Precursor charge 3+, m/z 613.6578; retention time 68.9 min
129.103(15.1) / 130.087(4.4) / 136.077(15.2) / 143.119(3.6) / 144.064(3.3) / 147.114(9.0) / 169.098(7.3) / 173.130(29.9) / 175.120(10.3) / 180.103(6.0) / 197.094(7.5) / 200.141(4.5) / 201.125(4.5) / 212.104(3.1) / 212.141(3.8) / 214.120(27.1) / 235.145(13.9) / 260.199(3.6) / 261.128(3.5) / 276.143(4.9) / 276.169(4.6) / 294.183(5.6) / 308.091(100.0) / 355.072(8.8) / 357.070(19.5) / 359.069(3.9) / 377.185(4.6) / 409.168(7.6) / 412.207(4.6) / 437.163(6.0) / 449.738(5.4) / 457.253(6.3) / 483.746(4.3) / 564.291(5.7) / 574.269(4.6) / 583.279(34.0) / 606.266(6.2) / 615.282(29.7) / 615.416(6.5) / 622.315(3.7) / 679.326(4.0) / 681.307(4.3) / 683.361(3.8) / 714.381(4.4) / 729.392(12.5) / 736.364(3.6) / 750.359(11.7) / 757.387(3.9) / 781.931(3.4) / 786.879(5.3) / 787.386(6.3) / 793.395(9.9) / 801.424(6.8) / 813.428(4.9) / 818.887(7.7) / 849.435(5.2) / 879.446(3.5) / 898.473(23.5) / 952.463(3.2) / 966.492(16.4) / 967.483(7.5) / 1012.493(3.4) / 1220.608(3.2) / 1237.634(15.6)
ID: VNIM(ox)KPNQPSGSIYFK
Est. probability: 0.99
Other contenders: n/a
Elemental formula: C83H131N21O24S; Calculated monoisotopic mass: 1837.9397 Da; Precursor error: +6.5 ppm; Explained intensity: 31%; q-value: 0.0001; Protein: Vitellogenin domain-containing protein (IscW_ISCW004526, B7PH02); Protein positions: 617-632; Organism: Ixodes scapularis; Neutral mass: 1837.952 Da; Order taken from the database: V1-N2, I3-M4, P6-N7, G11-I13
Fragment assignments:
m/z 129.10: y1-H2O
m/z 130.09: y1-NH3
m/z 136.08: immonium Y
m/z 147.11: y1
m/z 197.09: b2-NH3
m/z 214.12: b2
m/z 294.18: y2
m/z 449.74: y8 2+
m/z 457.25: y3
m/z 583.28: b11-NH3 2+
m/z 683.36: y12 2+
m/z 714.38: y6
m/z 801.42: y7
m/z 813.43: b7
m/z 898.47: y8
m/z 1220.61: y11-NH3
m/z 1237.63: y11

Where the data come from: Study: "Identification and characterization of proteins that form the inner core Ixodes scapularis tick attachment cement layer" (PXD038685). Organisms in this study: Ixodes scapularis and Oryctolagus cuniculus. The sample was digested using trypsin. The data come from Q Exactive HF.